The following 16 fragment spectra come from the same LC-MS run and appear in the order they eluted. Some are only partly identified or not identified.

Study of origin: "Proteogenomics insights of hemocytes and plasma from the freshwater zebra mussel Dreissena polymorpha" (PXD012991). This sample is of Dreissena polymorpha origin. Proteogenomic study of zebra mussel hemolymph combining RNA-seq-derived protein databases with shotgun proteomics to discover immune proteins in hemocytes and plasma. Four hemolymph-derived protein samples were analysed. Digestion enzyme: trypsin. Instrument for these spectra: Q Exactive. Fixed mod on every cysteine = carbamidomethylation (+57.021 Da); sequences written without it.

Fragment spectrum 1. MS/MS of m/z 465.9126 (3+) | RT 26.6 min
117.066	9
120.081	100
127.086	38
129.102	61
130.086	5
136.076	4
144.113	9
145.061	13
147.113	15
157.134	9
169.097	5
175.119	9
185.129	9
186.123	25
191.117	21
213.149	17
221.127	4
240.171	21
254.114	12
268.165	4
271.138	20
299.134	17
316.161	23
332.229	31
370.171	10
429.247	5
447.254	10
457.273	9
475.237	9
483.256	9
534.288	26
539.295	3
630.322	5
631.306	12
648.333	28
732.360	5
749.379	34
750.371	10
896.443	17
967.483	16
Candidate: SGK[Carbamyl]IAFTNSDGKK, 0.80 / [Carbamyl]-SGKIAFTNSDGKK, 0.10
Annotation (top candidate):
117.066	9	a2
120.081	100	immonium F
127.086	38	?
129.102	61	y1-H2O
130.086	5	y1-NH3
136.076	4	?
144.113	9	?
145.061	13	b2
147.113	15	y1
157.134	9	int IA-CO
169.097	5	?
175.119	9	?
185.129	9	int IA
186.123	25	int GK
191.117	21	?
213.149	17	?
221.127	4	?
240.171	21	?
254.114	12	?
268.165	4	?
271.138	20	?
299.134	17	b3-NH3
316.161	23	b3
332.229	31	y3
370.171	10	?
429.247	5	b4
447.254	10	y4
457.273	9	?
475.237	9	b9++
483.256	9	b5-NH3
534.288	26	y5
539.295	3	?
630.322	5	b6-NH3
631.306	12	y6-NH3
648.333	28	y6
732.360	5	?
749.379	34	y7
750.371	10	?
896.443	17	y8
967.483	16	y9

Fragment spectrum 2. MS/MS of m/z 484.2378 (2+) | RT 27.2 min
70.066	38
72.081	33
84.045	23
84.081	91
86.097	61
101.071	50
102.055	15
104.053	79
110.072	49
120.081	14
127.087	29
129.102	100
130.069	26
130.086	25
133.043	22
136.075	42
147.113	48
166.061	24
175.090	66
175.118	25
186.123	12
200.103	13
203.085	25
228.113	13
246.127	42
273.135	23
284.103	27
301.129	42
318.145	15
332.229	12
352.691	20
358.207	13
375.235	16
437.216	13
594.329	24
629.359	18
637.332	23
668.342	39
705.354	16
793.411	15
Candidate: MAQFDGK[Carbamyl]K, 0.45 / [Carbamyl]-MAQFDGKK, 0.20 / something else, 0.35
Annotation (top candidate):
70.066	38	?
72.081	33	?
84.045	23	immonium Q-NH3
84.081	91	immonium K-NH3
86.097	61	?
101.071	50	immonium Q
102.055	15	?
104.053	79	immonium M
110.072	49	?
120.081	14	immonium F
127.087	29	?
129.102	100	y1-H2O
130.069	26	?
130.086	25	y1-NH3
133.043	22	?
136.075	42	?
147.113	48	y1
166.061	24	?
175.090	66	a2
175.118	25	?
186.123	12	?
200.103	13	?
203.085	25	b2
228.113	13	?
246.127	42	?
273.135	23	?
284.103	27	?
301.129	42	?
318.145	15	?
332.229	12	?
352.691	20	?
358.207	13	y3-NH3
375.235	16	y3
437.216	13	?
594.329	24	?
629.359	18	?
637.332	23	y5
668.342	39	?
705.354	16	?
793.411	15	?

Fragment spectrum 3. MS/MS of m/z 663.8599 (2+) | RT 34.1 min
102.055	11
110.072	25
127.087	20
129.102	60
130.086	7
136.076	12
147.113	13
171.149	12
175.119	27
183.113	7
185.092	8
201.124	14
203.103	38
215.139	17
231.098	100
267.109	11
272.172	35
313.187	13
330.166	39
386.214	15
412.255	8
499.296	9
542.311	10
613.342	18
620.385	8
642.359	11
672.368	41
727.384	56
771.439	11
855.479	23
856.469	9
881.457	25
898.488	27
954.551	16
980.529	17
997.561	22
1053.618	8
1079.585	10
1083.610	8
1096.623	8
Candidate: TEVVK[Carbamyl]NNLNPR, 0.90
Mods: carbamylation on K5; Protein: Copine-3 (DPMN_171158, A0A9D4E171)
Annotation:
102.055	11	immonium E
110.072	25	?
127.087	20	?
129.102	60	?
130.086	7	?
136.076	12	?
147.113	13	?
171.149	12	?
175.119	27	y1
183.113	7	?
185.092	8	?
201.124	14	?
203.103	38	a2
215.139	17	?
231.098	100	b2
267.109	11	?
272.172	35	y2
313.187	13	?
330.166	39	b3
386.214	15	y3
412.255	8	?
499.296	9	y4
542.311	10	?
613.342	18	y5
620.385	8	?
642.359	11	?
672.368	41	?
727.384	56	y6
771.439	11	?
855.479	23	?
856.469	9	?
881.457	25	y7-NH3
898.488	27	y7
954.551	16	?
980.529	17	y8-NH3
997.561	22	y8
1053.618	8	?
1079.585	10	?
1083.610	8	?
1096.623	8	y9

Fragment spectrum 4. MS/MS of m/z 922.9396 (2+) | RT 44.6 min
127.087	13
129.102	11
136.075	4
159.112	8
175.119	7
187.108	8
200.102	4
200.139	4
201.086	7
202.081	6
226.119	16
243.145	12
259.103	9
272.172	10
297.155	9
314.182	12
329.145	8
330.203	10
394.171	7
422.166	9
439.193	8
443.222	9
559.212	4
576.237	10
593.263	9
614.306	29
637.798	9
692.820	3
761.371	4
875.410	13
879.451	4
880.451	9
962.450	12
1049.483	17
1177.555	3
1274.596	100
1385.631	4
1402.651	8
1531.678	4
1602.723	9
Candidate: AK[Carbamyl]AEQPQSSGGFPGGMPR, 0.85 / [Carbamyl]-AKAEQPQSSGGFPGGMPR, 0.05
Mods: carbamylation on K2; Protein: STI1 domain-containing protein (DPMN_115484, A0A9D4QSI4)
Annotation (top candidate):
127.087	13	?
129.102	11	?
136.075	4	?
159.112	8	?
175.119	7	y1
187.108	8	?
200.102	4	?
200.139	4	?
201.086	7	int AE
202.081	6	int SGG
226.119	16	b2-NH3
243.145	12	b2
259.103	9	?
272.172	10	y2
297.155	9	b3-NH3
314.182	12	b3
329.145	8	int AEQ
330.203	10	?
394.171	7	?
422.166	9	?
439.193	8	?
443.222	9	b4
559.212	4	?
576.237	10	?
593.263	9	?
614.306	29	y6
637.798	9	y13++
692.820	3	y14-H2O++
761.371	4	y7
875.410	13	y9
879.451	4	?
880.451	9	?
962.450	12	y10
1049.483	17	y11
1177.555	3	y12
1274.596	100	y13
1385.631	4	b14
1402.651	8	y14
1531.678	4	y15
1602.723	9	y16

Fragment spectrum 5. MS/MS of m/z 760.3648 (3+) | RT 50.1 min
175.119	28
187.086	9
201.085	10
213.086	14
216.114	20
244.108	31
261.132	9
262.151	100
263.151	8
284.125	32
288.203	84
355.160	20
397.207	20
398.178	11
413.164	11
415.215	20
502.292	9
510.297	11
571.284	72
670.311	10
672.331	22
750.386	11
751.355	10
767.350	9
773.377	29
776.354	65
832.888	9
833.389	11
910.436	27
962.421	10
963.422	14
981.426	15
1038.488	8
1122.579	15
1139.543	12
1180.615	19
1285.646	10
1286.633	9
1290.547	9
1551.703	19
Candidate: GWK[Carbamyl]EALPDAETQHTTPPDSR, 0.90
Mods: carbamylation on K3; Protein: Saccharopine dehydrogenase NADP binding domain-containing protein (DPMN_088343, A0A9D4KTX7)
Annotation:
175.119	28	y1
187.086	9	?
201.085	10	int EA
213.086	14	int PD
216.114	20	a2
244.108	31	b2
261.132	9	?
262.151	100	y2
263.151	8	?
284.125	32	int PDA
288.203	84	?
355.160	20	?
397.207	20	int ALPD
398.178	11	b3-NH3
413.164	11	int PDAE
415.215	20	?
502.292	9	?
510.297	11	?
571.284	72	y5
670.311	10	y12++
672.331	22	y6
750.386	11	?
751.355	10	?
767.350	9	y14-H2O++
773.377	29	y7
776.354	65	y14++
832.888	9	?
833.389	11	?
910.436	27	y8
962.421	10	?
963.422	14	?
981.426	15	?
1038.488	8	y9
1122.579	15	?
1139.543	12	y10
1180.615	19	?
1285.646	10	?
1286.633	9	?
1290.547	9	?
1551.703	19	y14

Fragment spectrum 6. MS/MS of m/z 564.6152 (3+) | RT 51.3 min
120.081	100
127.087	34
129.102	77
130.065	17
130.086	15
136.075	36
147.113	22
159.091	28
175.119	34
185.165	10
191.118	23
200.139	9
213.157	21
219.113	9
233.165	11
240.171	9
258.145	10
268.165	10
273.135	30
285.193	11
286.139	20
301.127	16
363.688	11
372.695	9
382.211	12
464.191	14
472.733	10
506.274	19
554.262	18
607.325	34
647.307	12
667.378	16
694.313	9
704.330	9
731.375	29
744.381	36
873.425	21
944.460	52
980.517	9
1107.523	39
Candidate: IK[Carbamyl]NWYAEHTSMLR, 0.85 / something else, 0.15
Mods: carbamylation on K2; Protein: FERM domain-containing protein (DPMN_055454, A0A9D4CQT9)
Annotation:
120.081	100	?
127.087	34	?
129.102	77	?
130.065	17	?
130.086	15	?
136.075	36	immonium Y
147.113	22	?
159.091	28	immonium W
175.119	34	y1
185.165	10	?
191.118	23	b3-H2O++
200.139	9	?
213.157	21	?
219.113	9	?
233.165	11	?
240.171	9	?
258.145	10	?
268.165	10	b2-NH3
273.135	30	int NW-CO
285.193	11	b2
286.139	20	?
301.127	16	int NW
363.688	11	y6-H2O++
372.695	9	y6++
382.211	12	b3-NH3
464.191	14	int NWY
472.733	10	y8++
506.274	19	y4
554.262	18	y9++
607.325	34	y5
647.307	12	y10++
667.378	16	?
694.313	9	b11-NH3++
704.330	9	y11++
731.375	29	?
744.381	36	y6
873.425	21	y7
944.460	52	y8
980.517	9	?
1107.523	39	y9

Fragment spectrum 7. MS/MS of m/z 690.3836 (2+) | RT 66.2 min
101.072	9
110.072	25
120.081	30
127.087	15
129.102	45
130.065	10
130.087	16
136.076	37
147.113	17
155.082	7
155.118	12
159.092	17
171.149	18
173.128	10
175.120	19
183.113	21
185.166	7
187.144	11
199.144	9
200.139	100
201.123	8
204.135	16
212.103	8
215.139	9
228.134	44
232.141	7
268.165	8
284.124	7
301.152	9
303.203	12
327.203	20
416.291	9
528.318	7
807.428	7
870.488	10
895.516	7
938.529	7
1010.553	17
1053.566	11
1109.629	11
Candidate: NLVDSYTK[Carbamyl]IVGK, 0.80 / something else, 0.20
Annotation:
101.072	9	?
110.072	25	?
120.081	30	?
127.087	15	?
129.102	45	y1-H2O
130.065	10	?
130.087	16	y1-NH3
136.076	37	immonium Y
147.113	17	y1
155.082	7	?
155.118	12	?
159.092	17	?
171.149	18	?
173.128	10	?
175.120	19	?
183.113	21	?
185.166	7	?
187.144	11	?
199.144	9	?
200.139	100	a2
201.123	8	?
204.135	16	y2
212.103	8	?
215.139	9	?
228.134	44	b2
232.141	7	?
268.165	8	?
284.124	7	?
301.152	9	?
303.203	12	y3
327.203	20	b3
416.291	9	y4
528.318	7	?
807.428	7	?
870.488	10	?
895.516	7	?
938.529	7	y8
1010.553	17	?
1053.566	11	y9
1109.629	11	?

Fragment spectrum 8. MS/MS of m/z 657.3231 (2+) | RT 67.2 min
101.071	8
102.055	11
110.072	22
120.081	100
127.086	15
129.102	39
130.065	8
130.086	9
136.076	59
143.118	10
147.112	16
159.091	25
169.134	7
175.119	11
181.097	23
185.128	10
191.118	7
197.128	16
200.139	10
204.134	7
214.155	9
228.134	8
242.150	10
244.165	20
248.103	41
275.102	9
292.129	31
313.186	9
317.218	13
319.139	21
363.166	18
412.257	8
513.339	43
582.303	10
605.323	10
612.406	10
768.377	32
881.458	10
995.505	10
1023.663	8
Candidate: [Carbamyl]-GFANIWNSHPK, 0.80 / something else, 0.20
Annotation:
101.071	8	?
102.055	11	?
110.072	22	immonium H
120.081	100	immonium F
127.086	15	?
129.102	39	y1-H2O
130.065	8	?
130.086	9	y1-NH3
136.076	59	?
143.118	10	?
147.112	16	y1
159.091	25	immonium W
169.134	7	?
175.119	11	?
181.097	23	?
185.128	10	?
191.118	7	?
197.128	16	?
200.139	10	int NI-CO
204.134	7	?
214.155	9	?
228.134	8	int NI
242.150	10	?
244.165	20	y2
248.103	41	b2
275.102	9	?
292.129	31	?
313.186	9	?
317.218	13	?
319.139	21	b3
363.166	18	?
412.257	8	?
513.339	43	?
582.303	10	y5
605.323	10	?
612.406	10	?
768.377	32	y6
881.458	10	y7
995.505	10	y8
1023.663	8	?

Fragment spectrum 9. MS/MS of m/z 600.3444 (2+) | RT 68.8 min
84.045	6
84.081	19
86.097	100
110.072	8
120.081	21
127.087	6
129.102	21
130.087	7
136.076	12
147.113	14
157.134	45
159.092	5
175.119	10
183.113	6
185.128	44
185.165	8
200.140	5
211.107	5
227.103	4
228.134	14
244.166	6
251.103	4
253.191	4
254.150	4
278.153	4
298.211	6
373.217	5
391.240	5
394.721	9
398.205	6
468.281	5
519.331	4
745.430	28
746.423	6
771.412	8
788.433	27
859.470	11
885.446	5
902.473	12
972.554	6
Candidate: ALLNPEK[Carbamyl]LMK, 0.65 / [Carbamyl]-ALLNPEKLMK, 0.05 / something else, 0.30
Annotation (top candidate):
84.045	6	immonium E-H2O
84.081	19	immonium K-NH3
86.097	100	immonium L/I
110.072	8	?
120.081	21	?
127.087	6	?
129.102	21	y1-H2O
130.087	7	y1-NH3
136.076	12	?
147.113	14	y1
157.134	45	a2
159.092	5	?
175.119	10	?
183.113	6	?
185.128	44	b2
185.165	8	?
200.140	5	int LN-CO
211.107	5	?
227.103	4	int PE
228.134	14	int LN
244.166	6	?
251.103	4	?
253.191	4	?
254.150	4	?
278.153	4	y2
298.211	6	b3
373.217	5	?
391.240	5	y3
394.721	9	y6++
398.205	6	int PEK[Carbamyl]
468.281	5	?
519.331	4	?
745.430	28	?
746.423	6	?
771.412	8	y6-NH3
788.433	27	y6
859.470	11	?
885.446	5	y7-NH3
902.473	12	y7
972.554	6	?

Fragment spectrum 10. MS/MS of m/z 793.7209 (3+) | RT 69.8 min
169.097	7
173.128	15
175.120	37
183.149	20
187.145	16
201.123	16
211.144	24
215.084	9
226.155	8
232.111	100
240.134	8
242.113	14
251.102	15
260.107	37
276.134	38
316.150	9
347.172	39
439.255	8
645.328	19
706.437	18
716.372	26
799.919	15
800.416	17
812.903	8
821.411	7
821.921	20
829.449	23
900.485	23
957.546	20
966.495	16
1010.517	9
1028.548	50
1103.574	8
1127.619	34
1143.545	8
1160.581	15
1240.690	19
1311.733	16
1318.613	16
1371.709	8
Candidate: unidentified

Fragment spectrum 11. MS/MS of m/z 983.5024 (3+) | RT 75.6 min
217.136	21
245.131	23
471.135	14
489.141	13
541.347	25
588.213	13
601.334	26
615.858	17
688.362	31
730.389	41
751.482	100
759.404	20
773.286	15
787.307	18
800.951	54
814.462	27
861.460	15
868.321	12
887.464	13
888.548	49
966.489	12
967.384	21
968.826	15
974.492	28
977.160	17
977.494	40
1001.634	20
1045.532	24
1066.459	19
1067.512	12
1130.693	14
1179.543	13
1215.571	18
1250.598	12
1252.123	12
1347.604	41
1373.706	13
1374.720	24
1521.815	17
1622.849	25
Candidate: VTNLSEDTRESDLQELFRPFGPIQR isolated at M+1, 0.60 / something else, 0.40
Annotation:
217.136	21	?
245.131	23	?
471.135	14	?
489.141	13	?
541.347	25	?
588.213	13	?
601.334	26	?
615.858	17	y10++
688.362	31	?
730.389	41	?
751.482	100	?
759.404	20	?
773.286	15	?
787.307	18	?
800.951	54	y13++
814.462	27	y7
861.460	15	?
868.321	12	?
887.464	13	?
888.548	49	?
966.489	12	y16++
967.384	21	?
968.826	15	?
974.492	28	?
977.160	17	precursor-H2O+++
977.494	40	precursor-NH3+++
1001.634	20	?
1045.532	24	?
1066.459	19	?
1067.512	12	b18++
1130.693	14	?
1179.543	13	?
1215.571	18	b11-NH3
1250.598	12	?
1252.123	12	y21-NH3++
1347.604	41	b12
1373.706	13	?
1374.720	24	?
1521.815	17	?
1622.849	25	?

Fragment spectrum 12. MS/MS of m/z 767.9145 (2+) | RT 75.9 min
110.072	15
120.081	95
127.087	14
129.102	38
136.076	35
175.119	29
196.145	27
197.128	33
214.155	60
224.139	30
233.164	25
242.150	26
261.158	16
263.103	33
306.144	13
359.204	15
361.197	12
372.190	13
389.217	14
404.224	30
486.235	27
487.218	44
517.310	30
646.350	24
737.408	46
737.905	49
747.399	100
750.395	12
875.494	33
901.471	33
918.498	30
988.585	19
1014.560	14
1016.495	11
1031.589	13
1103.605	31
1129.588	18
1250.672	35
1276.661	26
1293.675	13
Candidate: QLFDLK[Carbamyl]TELGTAR, 0.90
Mods: carbamylation on K6; Protein: Large ribosomal subunit protein uL29 (DPMN_111794, A0A9D4KEH4)
Annotation:
110.072	15	?
120.081	95	immonium F
127.087	14	?
129.102	38	?
136.076	35	?
175.119	29	y1
196.145	27	?
197.128	33	?
214.155	60	a2
224.139	30	b2-H2O
233.164	25	int LF-CO
242.150	26	b2
261.158	16	int LF
263.103	33	int FD
306.144	13	?
359.204	15	?
361.197	12	?
372.190	13	b3-NH3
389.217	14	b3
404.224	30	y4
486.235	27	b4-H2O
487.218	44	b4-NH3
517.310	30	y5
646.350	24	y6
737.408	46	?
737.905	49	?
747.399	100	y7
750.395	12	?
875.494	33	?
901.471	33	y8-NH3
918.498	30	y8
988.585	19	?
1014.560	14	y9-NH3
1016.495	11	?
1031.589	13	y9
1103.605	31	?
1129.588	18	y10-NH3
1250.672	35	?
1276.661	26	y11-NH3
1293.675	13	y11

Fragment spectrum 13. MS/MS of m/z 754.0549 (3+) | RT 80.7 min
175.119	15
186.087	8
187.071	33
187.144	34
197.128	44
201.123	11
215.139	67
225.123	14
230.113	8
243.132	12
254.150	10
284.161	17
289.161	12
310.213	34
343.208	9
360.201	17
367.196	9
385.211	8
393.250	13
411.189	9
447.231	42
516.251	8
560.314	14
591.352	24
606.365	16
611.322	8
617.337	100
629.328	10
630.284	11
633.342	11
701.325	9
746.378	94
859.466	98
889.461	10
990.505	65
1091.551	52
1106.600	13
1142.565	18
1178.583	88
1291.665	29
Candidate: no confident match

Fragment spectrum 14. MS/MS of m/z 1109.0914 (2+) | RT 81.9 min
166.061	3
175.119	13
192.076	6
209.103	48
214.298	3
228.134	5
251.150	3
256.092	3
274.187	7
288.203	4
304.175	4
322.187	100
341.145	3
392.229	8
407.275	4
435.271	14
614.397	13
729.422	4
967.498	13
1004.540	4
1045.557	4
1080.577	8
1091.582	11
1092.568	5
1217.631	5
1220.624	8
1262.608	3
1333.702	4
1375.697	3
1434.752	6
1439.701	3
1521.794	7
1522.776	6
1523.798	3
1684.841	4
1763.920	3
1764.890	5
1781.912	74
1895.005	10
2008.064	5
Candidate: AHLLPYSTLESFQDLVNLR isolated at M+1, 0.99
Mods: none; Protein: Glycosyl hydrolase family 13 catalytic domain-containing protein (DPMN_099351, A0A9D4R7K3)
Annotation:
166.061	3	?
175.119	13	y1
192.076	6	?
209.103	48	b2
214.298	3	?
228.134	5	int NL
251.150	3	int HL
256.092	3	?
274.187	7	?
288.203	4	y2
304.175	4	b3-H2O
322.187	100	b3
341.145	3	?
392.229	8	?
407.275	4	a4
435.271	14	b4
614.397	13	y5
729.422	4	y6
967.498	13	?
1004.540	4	y8
1045.557	4	?
1080.577	8	?
1091.582	11	y9
1092.568	5	?
1217.631	5	?
1220.624	8	y10
1262.608	3	?
1333.702	4	y11
1375.697	3	?
1434.752	6	y12
1439.701	3	?
1521.794	7	y13
1522.776	6	?
1523.798	3	?
1684.841	4	y14
1763.920	3	y15-H2O
1764.890	5	y15-NH3
1781.912	74	y15
1895.005	10	y16
2008.064	5	y17

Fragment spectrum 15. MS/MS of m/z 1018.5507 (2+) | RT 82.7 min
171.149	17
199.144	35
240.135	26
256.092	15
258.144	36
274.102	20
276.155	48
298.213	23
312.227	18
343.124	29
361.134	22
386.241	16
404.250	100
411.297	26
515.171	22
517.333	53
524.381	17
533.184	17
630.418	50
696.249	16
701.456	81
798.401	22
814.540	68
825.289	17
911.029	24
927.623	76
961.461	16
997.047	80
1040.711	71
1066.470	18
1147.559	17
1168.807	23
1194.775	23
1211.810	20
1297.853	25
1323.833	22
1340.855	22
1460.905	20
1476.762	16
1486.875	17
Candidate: GDTSGDYEK[Carbamyl]LLLALIKEK, 0.90
Mods: carbamylation on K9; Protein: Annexin (DPMN_098065, A0A9D4R6A9)
Annotation:
171.149	17	?
199.144	35	?
240.135	26	?
256.092	15	b3-H2O
258.144	36	y2-H2O
274.102	20	b3
276.155	48	y2
298.213	23	int LLA
312.227	18	?
343.124	29	b4-H2O
361.134	22	b4
386.241	16	y3-H2O
404.250	100	y3
411.297	26	int LLLA
515.171	22	b6-H2O
517.333	53	y4
524.381	17	?
533.184	17	b6
630.418	50	y5
696.249	16	b7
701.456	81	y6
798.401	22	?
814.540	68	y7
825.289	17	b8
911.029	24	?
927.623	76	y8
961.461	16	?
997.047	80	?
1040.711	71	y9
1066.470	18	?
1147.559	17	?
1168.807	23	?
1194.775	23	y10-NH3
1211.810	20	y10
1297.853	25	?
1323.833	22	y11-NH3
1340.855	22	y11
1460.905	20	?
1476.762	16	?
1486.875	17	y12-NH3

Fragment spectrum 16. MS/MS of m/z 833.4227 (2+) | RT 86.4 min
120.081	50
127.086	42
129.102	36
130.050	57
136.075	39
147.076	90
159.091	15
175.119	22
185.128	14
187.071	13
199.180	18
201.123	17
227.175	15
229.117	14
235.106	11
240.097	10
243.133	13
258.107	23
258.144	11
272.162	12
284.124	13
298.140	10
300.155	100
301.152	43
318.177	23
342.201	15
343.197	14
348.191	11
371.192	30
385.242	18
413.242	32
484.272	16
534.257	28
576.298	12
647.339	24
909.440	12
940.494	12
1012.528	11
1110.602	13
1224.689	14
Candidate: ADLIAYLEQETTK[Carbamyl]Q, 0.90
Mods: carbamylation on K13; Protein: Cytochrome c domain-containing protein (DPMN_149556, A0A9D4FHL8)
Annotation:
120.081	50	?
127.086	42	?
129.102	36	?
130.050	57	y1-NH3
136.075	39	immonium Y
147.076	90	y1
159.091	15	?
175.119	22	?
185.128	14	int IA
187.071	13	b2
199.180	18	int LI-CO
201.123	17	int DL-CO
227.175	15	int LI
229.117	14	int DL
235.106	11	int AY
240.097	10	int EQ-H2O
243.133	13	int LE
258.107	23	int EQ
258.144	11	?
272.162	12	a3
284.124	13	?
298.140	10	?
300.155	100	b3
301.152	43	y2-NH3
318.177	23	y2
342.201	15	int DLI
343.197	14	?
348.191	11	int IAY
371.192	30	int LEQ
385.242	18	a4
413.242	32	b4
484.272	16	b5
534.257	28	int YLEQ
576.298	12	?
647.339	24	b6
909.440	12	?
940.494	12	?
1012.528	11	?
1110.602	13	?
1224.689	14	?